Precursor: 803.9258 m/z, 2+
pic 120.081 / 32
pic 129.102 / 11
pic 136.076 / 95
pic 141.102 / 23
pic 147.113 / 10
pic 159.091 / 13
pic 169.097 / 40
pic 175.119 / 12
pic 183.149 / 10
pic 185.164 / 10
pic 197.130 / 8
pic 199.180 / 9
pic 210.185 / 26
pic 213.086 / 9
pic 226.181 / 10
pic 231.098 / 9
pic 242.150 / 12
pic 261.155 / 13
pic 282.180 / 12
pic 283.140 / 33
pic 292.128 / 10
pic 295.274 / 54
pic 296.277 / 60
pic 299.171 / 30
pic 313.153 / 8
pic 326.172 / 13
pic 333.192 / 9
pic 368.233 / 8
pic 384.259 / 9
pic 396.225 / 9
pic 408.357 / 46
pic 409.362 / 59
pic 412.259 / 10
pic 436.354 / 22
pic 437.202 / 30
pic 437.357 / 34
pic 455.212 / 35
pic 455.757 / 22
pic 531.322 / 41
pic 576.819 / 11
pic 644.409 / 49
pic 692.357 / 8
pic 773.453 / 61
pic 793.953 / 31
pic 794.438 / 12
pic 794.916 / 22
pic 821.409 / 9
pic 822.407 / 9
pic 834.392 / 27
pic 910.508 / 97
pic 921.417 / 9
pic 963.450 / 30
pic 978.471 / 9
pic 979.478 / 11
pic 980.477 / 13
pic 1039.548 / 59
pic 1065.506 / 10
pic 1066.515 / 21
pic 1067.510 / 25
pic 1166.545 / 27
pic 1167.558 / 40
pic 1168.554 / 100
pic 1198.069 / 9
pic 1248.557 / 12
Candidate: [Gln->pyro-Glu]-QLTELEHELGSLVR
Confidence: high, 99%
Formula: C70H115N19O24
Intensity explained: 32%
Backbone bonds with an ion: 8 of 13
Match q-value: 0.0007
Neutral mass: 1605.837 Da
Stretches of unproven order: Q1-T3, G10-V13
What each peak is:
175.119,y1
197.130,a2
326.172,b3
437.202,b4-H2O
455.212,b4
455.757,y8++
531.322,y5
576.819,y10++
644.409,y6
773.453,y7
794.916,p-H2O++
834.392,b7
910.508,y8
963.450,b8
1039.548,y9

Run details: Digestion was done with trypsin. Instrument used: Q Exactive. Fragmentation used: HCD.